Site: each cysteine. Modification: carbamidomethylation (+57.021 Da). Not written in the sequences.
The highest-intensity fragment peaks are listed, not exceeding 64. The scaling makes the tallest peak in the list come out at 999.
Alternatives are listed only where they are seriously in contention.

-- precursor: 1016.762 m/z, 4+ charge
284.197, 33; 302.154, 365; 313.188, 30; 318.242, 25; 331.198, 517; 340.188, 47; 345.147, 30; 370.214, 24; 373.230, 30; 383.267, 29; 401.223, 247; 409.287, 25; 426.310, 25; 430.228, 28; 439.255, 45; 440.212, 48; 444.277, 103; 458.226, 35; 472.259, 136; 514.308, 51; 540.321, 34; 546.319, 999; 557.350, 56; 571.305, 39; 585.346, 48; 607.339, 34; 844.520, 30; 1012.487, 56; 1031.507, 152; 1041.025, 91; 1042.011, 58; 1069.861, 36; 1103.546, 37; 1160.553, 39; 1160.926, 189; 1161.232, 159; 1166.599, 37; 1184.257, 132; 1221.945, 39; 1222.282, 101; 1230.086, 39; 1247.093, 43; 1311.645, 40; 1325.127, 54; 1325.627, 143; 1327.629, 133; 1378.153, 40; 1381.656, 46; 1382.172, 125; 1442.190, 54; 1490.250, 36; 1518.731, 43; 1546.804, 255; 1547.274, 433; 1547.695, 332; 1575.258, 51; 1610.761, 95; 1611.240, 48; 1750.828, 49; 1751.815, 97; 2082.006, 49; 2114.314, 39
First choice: GIMVLAGDTLPIEVYCHLPVMCEDRNLPYVYIPSK as its M+1 isotope, 65%; alternatively GIMVLAGDTLPIEVYCHLPVMCEDRN[Deamidated]LPYVYIPSK, 20%
Protein: H/ACA ribonucleoprotein complex subunit 2 (NHP2, Q9NX24) | Residues: 77-111 | Protein's organism: Homo sapiens | Measured neutral mass: 4063.019 Da (M+1 peak)
Peaks accounted for, assuming the first: VLA internal 284.20; b3 302.15; y3-18 313.19; y3 331.20; PIE internal 340.19; a4 373.23; b4 401.22; PIEV internal 439.26; y4 444.28; b5 514.31; a6 557.35; b6 585.35; y5 607.34; y25(3+) 1031.51; y17(2+) 1041.03; y21(2+) 1327.63

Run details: The sample was taken from Homo sapiens. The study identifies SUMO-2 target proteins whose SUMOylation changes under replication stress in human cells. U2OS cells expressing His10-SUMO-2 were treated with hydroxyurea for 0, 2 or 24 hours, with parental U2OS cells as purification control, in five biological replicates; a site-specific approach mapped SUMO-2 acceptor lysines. Recorded for this sample: strain: U2OS; treatment: hydroxyurea; time: 2 h; extract: His10-SUMO-2 conjugate purification (denaturing). Proteolysis was carried out with trypsin. MS/MS fragmentation: HCD.